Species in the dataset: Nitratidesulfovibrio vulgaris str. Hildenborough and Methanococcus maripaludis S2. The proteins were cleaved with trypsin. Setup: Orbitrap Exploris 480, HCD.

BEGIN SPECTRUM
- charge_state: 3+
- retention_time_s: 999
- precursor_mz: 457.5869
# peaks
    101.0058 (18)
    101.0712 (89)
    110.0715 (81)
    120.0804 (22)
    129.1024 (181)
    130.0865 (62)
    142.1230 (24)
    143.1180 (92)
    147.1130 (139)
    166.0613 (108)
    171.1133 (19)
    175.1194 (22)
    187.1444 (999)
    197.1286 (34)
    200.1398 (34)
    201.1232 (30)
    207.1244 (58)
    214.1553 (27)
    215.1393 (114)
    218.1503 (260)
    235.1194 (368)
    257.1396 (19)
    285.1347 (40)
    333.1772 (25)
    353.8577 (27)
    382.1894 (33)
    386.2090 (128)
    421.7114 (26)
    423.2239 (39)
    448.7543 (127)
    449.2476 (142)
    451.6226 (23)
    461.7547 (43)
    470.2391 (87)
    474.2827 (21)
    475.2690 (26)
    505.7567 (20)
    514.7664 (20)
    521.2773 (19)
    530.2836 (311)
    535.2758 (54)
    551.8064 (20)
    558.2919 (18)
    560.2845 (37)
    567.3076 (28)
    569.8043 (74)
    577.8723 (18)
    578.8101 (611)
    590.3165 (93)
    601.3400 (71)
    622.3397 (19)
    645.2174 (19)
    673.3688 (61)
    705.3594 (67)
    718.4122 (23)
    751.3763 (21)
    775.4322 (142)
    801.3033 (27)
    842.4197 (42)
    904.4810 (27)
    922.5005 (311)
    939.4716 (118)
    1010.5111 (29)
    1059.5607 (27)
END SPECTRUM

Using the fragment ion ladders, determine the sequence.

Charge 3+ and m/z 457.5869 put the neutral mass of the precursor at 1369.739 Da.

Take water plus a proton (19.018) as the start and read the y series from the C-terminus:
y1 147.1130: +128.0952 = K
y2 218.1503: +71.0373 = A
y3 333.1772: +115.0269 = D
y(n) 590.3165: +257.1393 = a gap that may be E + K, or R + T (this step gives no order)
y(n) 718.4122: +128.0957 = K
y(n) 775.4322: +57.0200 = G
y(n) 922.5005: +147.0683 = F
y(n) 1059.5607: +137.0602 = H
Step from the final y ion to the whole peptide (MH+): 311.19 = an unread stretch

b series | from N-terminus | start H+ (1.007):
b2 215.1393: +214.1320 = a gap that may be L/I + T (this step gives no order)
b4 449.2476: +234.1083 = a gap that may be A + Y, or F + S, or H + P (this step gives no order)

b 215.1393 plus y 1059.5607 differs from the neutral mass plus two protons by 97.05 = P

These singly charged ions give only part of the sequence: <214.1320>PHFGK<257.1393>DAK.

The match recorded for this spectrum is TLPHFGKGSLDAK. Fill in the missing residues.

214.1320 Da is TL, whose residues add up to 214.132.
257.1393 Da is GSL, whose residues add up to 257.138.
Whole peptide: calculated 1369.735 Da, measured 1369.739.

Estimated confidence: 0.99
Fragment matches: 147.1130 (y1), 218.1503 (y2), 333.1772 (y3), 590.3165 (y6), 718.4122 (y7), 775.4322 (y8), 922.5005 (y9), 461.7547 (y9 2+), 1059.5607 (y10), 530.2836 (y10 2+), 353.8577 (y10 3+), 578.8101 (y11 2+), 386.2090 (y11 3+), 215.1393 (b2), 449.2476 (b4), 129.1024 (y1-H2O), 130.0865 (y1-NH3), 200.1398 (y2-H2O), 201.1232 (y2-NH3), 521.2773 (y10-H2O 2+), 569.8043 (y11-H2O 2+), 197.1286 (b2-H2O), 187.1444 (a2), 207.1244 (int(PH-CO)), 235.1194 (int(PH)), 257.1396 (int(HF-CO)), 285.1347 (int(HF)), 382.1894 (int(PHF)), 567.3076 (int(PHFGK)), 110.0715 (imm H), 120.0804 (imm F)